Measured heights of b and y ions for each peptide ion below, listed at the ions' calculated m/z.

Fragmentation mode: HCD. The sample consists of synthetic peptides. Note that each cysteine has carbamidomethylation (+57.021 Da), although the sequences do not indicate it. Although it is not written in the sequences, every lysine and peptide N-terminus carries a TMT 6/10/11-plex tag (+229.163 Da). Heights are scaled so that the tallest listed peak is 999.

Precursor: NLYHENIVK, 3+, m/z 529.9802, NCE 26
376.276 390 y1
379.213 390 b4²⁺
416.260 20 y5²⁺
443.735 639 b5²⁺
457.297 70 b2
475.344 879 y2
484.790 90 y6²⁺
500.756 999 b6²⁺
557.298 569 b7²⁺
588.428 220 y3
606.832 90 b8²⁺
620.361 350 b3
702.471 440 y4
757.419 150 b4
831.514 170 y5
886.462 20 b5

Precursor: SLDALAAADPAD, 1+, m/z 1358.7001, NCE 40
302.135 30 y3
317.202 210 b1
430.286 90 b2
545.313 999 b3
616.350 440 b4
729.434 250 b5
800.472 140 b6
871.509 30 b7

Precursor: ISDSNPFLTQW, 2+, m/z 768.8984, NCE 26
205.097 70 y1
333.156 140 y2
434.203 170 y3
545.313 90 b3
746.388 999 b5
791.409 70 y6
990.509 589 b7
1103.593 729 b8
1204.641 370 b9
1332.700 70 b10

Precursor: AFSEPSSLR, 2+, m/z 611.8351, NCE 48
175.119 999 y1
280.164 10 y5²⁺
288.203 130 y2
301.207 609 b1
375.235 70 y3
448.276 370 b2
462.267 30 y4
535.308 340 b3
559.320 450 y5
664.350 410 b4
688.362 20 y6
761.403 30 b5
775.394 30 y7
848.435 30 b6
922.463 30 y8
935.467 10 b7

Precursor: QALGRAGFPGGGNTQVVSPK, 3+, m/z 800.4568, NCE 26
358.229 100 b1
376.276 130 y1
413.758 50 b6²⁺
429.266 100 b2
473.328 649 y2
515.803 100 b8²⁺
542.350 120 b3
560.361 609 y3
659.429 559 y4
685.385 250 y12²⁺
757.407 240 b14²⁺
758.497 210 y5
821.437 729 b15²⁺
870.971 999 b16²⁺
920.505 669 b17²⁺
929.510 80 y17²⁺
964.021 500 b18²⁺
1021.571 140 y19²⁺
1513.807 60 b14

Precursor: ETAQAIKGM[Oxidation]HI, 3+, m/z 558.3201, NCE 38
132.102 20 y1
269.161 659 y2
359.213 100 b1
415.741 30 y5²⁺
416.196 20 y3
460.260 130 b2
472.283 30 y6²⁺
473.218 70 y4
507.802 20 y7²⁺
531.298 470 b3
600.871 689 b7²⁺
629.382 999 b8²⁺
659.356 350 b4
702.900 440 b9²⁺
730.393 420 b5
771.429 20 b10²⁺
830.476 50 y5
843.477 80 b6
943.560 20 y6
1014.597 10 y7

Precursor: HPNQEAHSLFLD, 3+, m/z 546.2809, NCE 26
134.045 190 y1
247.129 220 y2
289.666 60 b3²⁺
353.695 40 b4²⁺
367.229 250 b1
394.197 40 y3
418.217 30 b5²⁺
453.735 20 b6²⁺
522.265 130 b7²⁺
565.781 270 b8²⁺
578.325 20 b3
622.323 420 b9²⁺
635.807 90 y11²⁺
695.857 999 b10²⁺
752.399 160 b11²⁺
835.426 20 b5
906.463 20 b6
931.452 10 y8

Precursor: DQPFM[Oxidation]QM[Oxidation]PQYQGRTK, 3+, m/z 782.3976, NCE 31
345.197 999 b1
473.256 999 b2
603.843 666 y8²⁺
936.969 666 y13²⁺
1206.679 333 y8

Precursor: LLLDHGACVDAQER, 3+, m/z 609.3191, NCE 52
175.119 539 y1
252.132 10 y4²⁺
304.162 80 y2
343.254 999 b1
411.258 190 b5²⁺
432.220 30 y3
439.768 90 b6²⁺
456.338 579 b2
475.287 20 b7²⁺
503.257 260 y4
569.422 150 b3
618.284 50 y5
684.449 619 b4
717.353 20 y6
877.383 20 y7
948.420 10 y8
1005.442 20 y9

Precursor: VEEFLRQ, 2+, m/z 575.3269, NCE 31
147.076 190 y1
303.178 40 y2
329.239 180 b1
416.262 20 y3
458.281 210 b2
502.292 999 b6²⁺
563.330 270 y4
587.324 589 b3
692.373 220 y5
734.392 749 b4
821.415 360 y6
847.476 480 b5
1003.577 20 b6

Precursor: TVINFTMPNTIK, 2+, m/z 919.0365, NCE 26
376.276 999 y1
430.286 250 b2
543.370 500 b3
801.503 749 y5
804.482 250 b5
905.529 250 b6
1036.570 500 b7
1294.703 250 y9
1461.797 250 b11

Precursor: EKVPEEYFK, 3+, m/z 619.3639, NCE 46
358.739 619 b2²⁺
359.213 999 b1
376.276 609 y1
408.273 260 b3²⁺
456.800 40 b4²⁺
521.321 320 b5²⁺
523.344 549 y2
585.842 180 b6²⁺
667.374 30 b7²⁺
686.407 240 y3
716.471 410 b2
815.450 70 y4
815.539 70 b3
944.493 60 y5
1041.545 190 y6
1140.614 10 y7
1170.677 20 b6

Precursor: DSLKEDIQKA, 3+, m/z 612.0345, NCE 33
345.197 200 b1
432.229 50 b2
447.313 100 y2
451.789 70 b4²⁺
516.310 110 b5²⁺
545.313 40 b3
573.824 999 b6²⁺
575.371 100 y3
630.366 70 b7²⁺
645.395 30 y7²⁺
688.456 250 y4
694.395 70 b8²⁺
701.937 20 y8²⁺
745.453 120 y9²⁺
803.482 150 y5
932.525 20 y6
1146.641 20 b6

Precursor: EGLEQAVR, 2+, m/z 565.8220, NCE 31
175.119 999 y1
274.187 50 y2
345.224 50 y3
359.213 350 b1
416.234 90 b2
473.283 539 y4
529.318 330 b3
602.326 90 y5
658.361 649 b4
715.410 50 y6
772.431 470 y7
786.419 470 b5
857.457 929 b6
956.525 549 b7